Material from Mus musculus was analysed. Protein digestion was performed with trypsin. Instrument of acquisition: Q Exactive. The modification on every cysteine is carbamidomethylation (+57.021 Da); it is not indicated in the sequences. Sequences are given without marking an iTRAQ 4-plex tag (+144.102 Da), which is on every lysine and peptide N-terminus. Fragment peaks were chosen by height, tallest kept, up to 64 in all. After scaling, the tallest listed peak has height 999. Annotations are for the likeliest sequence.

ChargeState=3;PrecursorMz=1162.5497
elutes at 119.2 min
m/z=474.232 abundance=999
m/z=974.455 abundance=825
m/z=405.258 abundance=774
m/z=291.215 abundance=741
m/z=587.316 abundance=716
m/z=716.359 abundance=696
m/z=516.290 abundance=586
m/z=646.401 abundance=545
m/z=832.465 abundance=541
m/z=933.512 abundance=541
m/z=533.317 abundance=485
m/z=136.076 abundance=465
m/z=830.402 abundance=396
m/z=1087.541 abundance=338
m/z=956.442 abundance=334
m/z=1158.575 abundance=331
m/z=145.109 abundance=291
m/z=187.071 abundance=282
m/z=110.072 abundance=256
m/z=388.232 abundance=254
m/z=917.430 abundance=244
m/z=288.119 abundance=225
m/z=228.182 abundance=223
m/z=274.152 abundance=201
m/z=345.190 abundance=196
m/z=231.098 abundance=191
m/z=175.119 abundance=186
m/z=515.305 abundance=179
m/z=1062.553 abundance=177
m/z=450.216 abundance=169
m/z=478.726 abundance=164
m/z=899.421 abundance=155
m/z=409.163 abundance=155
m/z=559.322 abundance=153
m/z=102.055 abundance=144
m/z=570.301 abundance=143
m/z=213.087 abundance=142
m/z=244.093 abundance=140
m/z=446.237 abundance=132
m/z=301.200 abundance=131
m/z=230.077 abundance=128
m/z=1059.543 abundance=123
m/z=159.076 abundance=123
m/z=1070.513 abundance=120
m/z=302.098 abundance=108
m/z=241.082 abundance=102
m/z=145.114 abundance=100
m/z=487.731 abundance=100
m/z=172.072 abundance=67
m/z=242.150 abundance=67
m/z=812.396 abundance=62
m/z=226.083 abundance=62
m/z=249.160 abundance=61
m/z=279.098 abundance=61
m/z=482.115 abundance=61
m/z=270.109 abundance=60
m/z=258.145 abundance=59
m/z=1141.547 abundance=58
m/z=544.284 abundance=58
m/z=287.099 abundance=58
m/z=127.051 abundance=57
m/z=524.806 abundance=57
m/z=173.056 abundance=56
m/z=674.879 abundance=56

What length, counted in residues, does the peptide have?
30 residues in total.

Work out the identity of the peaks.
474.23	b3
974.46	b8
405.26	y2
291.22	y1
587.32	b4
716.36	b5
516.29	y3-NH3
646.40	y4
832.47	y6
933.51	y7
533.32	y3
136.08	immonium Y
830.40	b6
1087.54	b9
956.44	b8-H2O
1158.58	b10
145.11	intact tag
187.07	int(DA)
917.43	b7
288.12	int(GET)
274.15	b1
345.19	b2
231.10	int(ET)
515.31	y3-H2O
1062.55	y8
899.42	b7-H2O
559.32	a4
102.06	immonium E
213.09	int(ET-H2O)
244.09	int(EN)
446.24	a3
230.08	int(ND)
1059.54	a9
159.08	int(TG)
1070.51	b9-NH3
302.10	int(DDA)
172.07	int(GN)
242.15	int(IQ)
812.40	b6-H2O
226.08	int(EN-H2O)
279.10	int(YD)
270.11	int(GET-H2O)
258.15	int(SGL)
1141.55	b10-NH3
287.10	int(DGN)
173.06	int(DG)

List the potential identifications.
EAELENSGLALYDGNDDADGETETGEIQNK (90%)

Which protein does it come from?
Zinc finger CCHC domain-containing protein 8 (Zcchc8, Q9CYA6), residues 328 to 357.